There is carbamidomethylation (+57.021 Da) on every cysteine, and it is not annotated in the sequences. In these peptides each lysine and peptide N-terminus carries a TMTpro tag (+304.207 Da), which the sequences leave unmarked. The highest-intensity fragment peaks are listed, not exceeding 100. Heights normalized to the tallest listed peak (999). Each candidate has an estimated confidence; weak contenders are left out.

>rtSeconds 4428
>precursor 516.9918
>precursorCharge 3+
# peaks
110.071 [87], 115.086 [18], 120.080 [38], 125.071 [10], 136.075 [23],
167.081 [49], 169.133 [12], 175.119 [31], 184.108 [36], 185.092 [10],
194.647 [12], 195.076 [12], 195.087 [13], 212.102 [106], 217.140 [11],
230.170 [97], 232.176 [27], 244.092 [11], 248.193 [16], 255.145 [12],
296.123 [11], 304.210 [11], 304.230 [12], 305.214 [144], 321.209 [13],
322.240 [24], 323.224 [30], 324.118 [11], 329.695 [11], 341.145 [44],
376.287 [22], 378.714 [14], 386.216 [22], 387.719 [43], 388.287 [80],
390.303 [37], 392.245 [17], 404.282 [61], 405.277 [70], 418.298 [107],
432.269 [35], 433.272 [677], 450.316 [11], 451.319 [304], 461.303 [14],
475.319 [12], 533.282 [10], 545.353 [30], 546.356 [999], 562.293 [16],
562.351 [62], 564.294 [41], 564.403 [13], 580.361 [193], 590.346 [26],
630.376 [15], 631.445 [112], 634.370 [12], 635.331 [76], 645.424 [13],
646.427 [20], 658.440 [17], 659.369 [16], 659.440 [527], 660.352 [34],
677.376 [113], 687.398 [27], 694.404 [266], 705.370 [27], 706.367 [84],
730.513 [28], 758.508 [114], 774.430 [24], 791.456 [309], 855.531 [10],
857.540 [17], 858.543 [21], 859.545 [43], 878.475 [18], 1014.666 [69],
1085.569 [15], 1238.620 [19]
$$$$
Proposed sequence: QLIVPNEK
Reliability: 0.99
Mods: only the fixed ones; Calculated monoisotopic mass: 1547.9532 Da; Explained intensity: 71%; Bonds covered: 7 of 7; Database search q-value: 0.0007; From protein: AP-3 complex subunit beta-1 (Ap3b1, Q9Z1T1); Observed mass: 1547.954 Da
Ions assigned:
int. PN-CO: 184.11
int. PN: 212.10
int. NE: 244.09
intact tag: 305.21
int. PNE: 341.15
y4-NH3^2: 387.72
a1: 405.28
b1: 433.27
y1: 451.32
b2: 546.36
y2-H2O: 562.35
y2: 580.36
a3: 631.45
b3: 659.44
y3-NH3: 677.38
y3: 694.40
a4: 730.51
b4: 758.51
y4-NH3: 774.43
y4: 791.46

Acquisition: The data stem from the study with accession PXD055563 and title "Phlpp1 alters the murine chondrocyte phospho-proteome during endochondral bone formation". The sample derives from Mus musculus. Experimental condition: material: chondrocytes; extract: total protein (unenriched); fraction: 11. Protein digestion was performed with trypsin. MS instrument: Orbitrap Fusion Lumos.